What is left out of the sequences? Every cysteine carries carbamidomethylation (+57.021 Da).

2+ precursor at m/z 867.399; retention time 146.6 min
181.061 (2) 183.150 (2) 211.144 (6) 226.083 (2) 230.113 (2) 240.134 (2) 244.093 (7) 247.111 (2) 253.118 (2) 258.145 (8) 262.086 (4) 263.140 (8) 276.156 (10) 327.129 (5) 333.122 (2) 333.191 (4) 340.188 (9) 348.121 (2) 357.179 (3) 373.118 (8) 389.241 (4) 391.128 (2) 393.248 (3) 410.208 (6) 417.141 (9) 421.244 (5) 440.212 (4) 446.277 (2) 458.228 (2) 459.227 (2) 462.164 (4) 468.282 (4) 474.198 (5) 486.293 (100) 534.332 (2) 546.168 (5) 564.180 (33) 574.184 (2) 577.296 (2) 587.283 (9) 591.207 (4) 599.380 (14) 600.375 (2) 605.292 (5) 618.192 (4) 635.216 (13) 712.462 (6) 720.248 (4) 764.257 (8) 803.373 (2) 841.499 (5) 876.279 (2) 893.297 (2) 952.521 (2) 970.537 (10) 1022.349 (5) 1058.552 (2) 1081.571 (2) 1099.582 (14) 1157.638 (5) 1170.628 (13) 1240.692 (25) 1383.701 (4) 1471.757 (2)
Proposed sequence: [Acetyl]-MENM[Oxidation]AEEELLPLEK - near certain, 98%
Elemental formula: C73H120N16O28S2; Calculated mass: 1732.7899 Da; Share of listed intensity explained: 72%; Taxon: Homo sapiens
Annotated peaks: internal LP-CO 183.150, internal LP 211.144, internal EN-H2O 226.083, internal EN 244.093, y2-H2O 258.145, internal NM[Oxidation] 262.086, y2 276.156, internal NM[Oxidation]A 333.122, internal PLE 340.188, internal M[Oxidation]AE 348.121, internal ENM[Oxidation]-H2O 373.118, y3 389.241, internal ENM[Oxidation] 391.128, b3 417.141, internal ENM[Oxidation]A 462.164, y4-H2O 468.282, y4 486.293, b4-H2O 546.168, b4 564.180, y10-NH3++ 577.296, y5 599.380, b5-NH3 618.192, b5 635.216, y6 712.462, b6 764.257, y7 841.499, b7-NH3 876.279, b7 893.297, y8-H2O 952.521, y8 970.537, b8 1022.349, y9-H2O 1081.571, y9 1099.582, y10 1170.628

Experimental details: This one is from Homo sapiens. Human cell lysate tryptic digest; online SCX (homemade column, salt steps 5–500 mM plus flow-through) to trap to 50 cm EASY-Spray C18 RP UHPLC, or 1D RP gradients 45–600 min; Q Exactive DDA. Recorded for this sample: run type: fraction series; material: cell lysate tryptic digest; method: 2D SCX-RP UHPLC-MS/MS, long gradients; fraction: SCX flow-through. Proteins were proteolysed with trypsin. Fragmentation = HCD.